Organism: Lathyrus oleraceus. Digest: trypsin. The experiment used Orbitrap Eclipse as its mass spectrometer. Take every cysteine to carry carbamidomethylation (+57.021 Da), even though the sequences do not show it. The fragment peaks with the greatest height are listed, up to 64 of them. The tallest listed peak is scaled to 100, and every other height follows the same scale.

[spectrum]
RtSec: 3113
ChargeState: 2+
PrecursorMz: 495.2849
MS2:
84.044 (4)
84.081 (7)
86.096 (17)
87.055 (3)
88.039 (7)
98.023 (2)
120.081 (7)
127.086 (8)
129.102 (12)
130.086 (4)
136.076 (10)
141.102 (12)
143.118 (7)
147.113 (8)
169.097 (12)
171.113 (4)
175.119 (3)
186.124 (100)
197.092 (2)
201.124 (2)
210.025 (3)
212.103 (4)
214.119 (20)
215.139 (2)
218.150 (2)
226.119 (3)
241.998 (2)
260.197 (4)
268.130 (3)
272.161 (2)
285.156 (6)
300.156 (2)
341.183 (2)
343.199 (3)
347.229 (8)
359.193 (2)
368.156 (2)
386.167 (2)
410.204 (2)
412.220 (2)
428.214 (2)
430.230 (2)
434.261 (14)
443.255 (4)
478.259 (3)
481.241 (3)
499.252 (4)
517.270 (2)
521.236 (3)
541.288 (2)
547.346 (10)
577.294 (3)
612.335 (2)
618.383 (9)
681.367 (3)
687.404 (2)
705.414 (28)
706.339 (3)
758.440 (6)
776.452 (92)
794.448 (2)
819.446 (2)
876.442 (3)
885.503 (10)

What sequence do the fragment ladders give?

With m/z 495.2849 and charge 2+, the precursor has a neutral mass of 988.555 Da.

Here is the y series, read from the C-terminus and starting from water plus a proton (19.018):
y1 147.113: +128.095 = K
y2 260.197: +113.084 = L/I
y3 347.229: +87.032 = S
y4 434.261: +87.032 = S
y5 547.346: +113.085 = L/I
y6 618.383: +71.037 = A
y7 705.414: +87.031 = S
y8 776.452: +71.038 = A
The whole peptide (MH+) lies 213.11 above the last y ion, matching tentatively G + R, or N + V, order unknown

From the N-terminus, the b series, with one proton (1.007) as its origin:
b2 214.119: +213.112 = tentatively G + R, or N + V, order unknown
b3 285.156: +71.037 = A

Combined: {213.112}ASALSSLK. These steps give only the mass of each gap. Read L as L or I.

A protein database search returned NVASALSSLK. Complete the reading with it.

NV accounts for the 213.112 gap (calc. 213.111).
Whole peptide: calculated 988.555 Da, measured 988.555.

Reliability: very strong
Annotated peaks: {"y(1)": 147.113, "y(2)": 260.197, "y(3)": 347.229, "y(4)": 434.261, "y(5)": 547.346, "y(6)": 618.383, "y(7)": 705.414, "y(8)": 776.452, "b(2)": 214.119, "b(3)": 285.156, "y(1)-H2O": 129.102, "y(1)-NH3": 130.086, "y(7)-H2O": 687.404, "y(8)-H2O": 758.440, "b(2)-NH3": 197.092, "b(3)-NH3": 268.130, "a(1)": 87.055, "a(2)": 186.124, "int VA-CO": 143.118, "int VA": 171.113, "int LS": 201.124, "int SAL": 272.161, "int ASAL": 343.199, "int SALS": 359.193, "imm K-NH3": 84.081, "imm L/I": 86.096}